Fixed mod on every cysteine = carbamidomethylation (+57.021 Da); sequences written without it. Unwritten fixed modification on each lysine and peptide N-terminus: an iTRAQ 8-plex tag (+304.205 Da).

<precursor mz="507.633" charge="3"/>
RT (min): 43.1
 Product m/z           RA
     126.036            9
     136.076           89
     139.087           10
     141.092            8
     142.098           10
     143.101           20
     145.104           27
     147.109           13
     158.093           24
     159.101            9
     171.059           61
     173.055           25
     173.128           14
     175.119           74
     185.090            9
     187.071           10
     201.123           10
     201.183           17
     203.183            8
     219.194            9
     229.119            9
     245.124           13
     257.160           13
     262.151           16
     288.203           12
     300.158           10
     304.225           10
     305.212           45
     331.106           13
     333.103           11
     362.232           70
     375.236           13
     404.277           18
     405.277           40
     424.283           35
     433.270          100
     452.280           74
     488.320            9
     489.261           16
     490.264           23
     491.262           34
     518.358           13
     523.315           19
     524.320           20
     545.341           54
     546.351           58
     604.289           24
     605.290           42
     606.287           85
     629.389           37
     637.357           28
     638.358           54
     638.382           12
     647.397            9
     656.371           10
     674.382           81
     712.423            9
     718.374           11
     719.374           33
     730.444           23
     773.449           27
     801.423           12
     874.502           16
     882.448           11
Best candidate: GALTTVEGLISR (very strong)
Formula: C59[13C]7H117N18[15N]O21
Explained intensity: 42%
Cleavages seen: 11 of 11
Protein match: Zinc finger protein ZPR1 (Zpr1, Q62384)
Taxon: Mus musculus
Observed mass: 1519.877 Da
Marked peaks: [(158.093, "y1-NH3"), (175.119, "y1"), (245.124, "y2-NH3"), (262.151, "y2"), (305.212, "tag ion"), (362.232, "b1"), (375.236, "y3"), (405.277, "a2"), (433.270, "b2"), (488.320, "y4"), (518.358, "a3"), (545.341, "y5"), (546.351, "b3"), (629.389, "b4-H2O"), (647.397, "b4"), (656.371, "y6-H2O"), (674.382, "y6"), (730.444, "b5-H2O"), (773.449, "y7"), (874.502, "y8")]

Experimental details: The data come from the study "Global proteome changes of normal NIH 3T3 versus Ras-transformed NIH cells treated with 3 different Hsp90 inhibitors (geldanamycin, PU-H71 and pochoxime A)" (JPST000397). The sample is from Mus musculus. Conditions of this sample: material: cultured fibroblast cells; time: 24 h treatment; medium: DMEM with 10% fetal bovine serum; mixed in run: normal NIH-3T3 and Ras-transformed NIH-3T3 cells treated with vehicle (DMSO), geldanamycin, PU-H71 or pochoxime A. Peptides were generated by digestion with trypsin. The instrument in this experiment was TripleTOF 5600.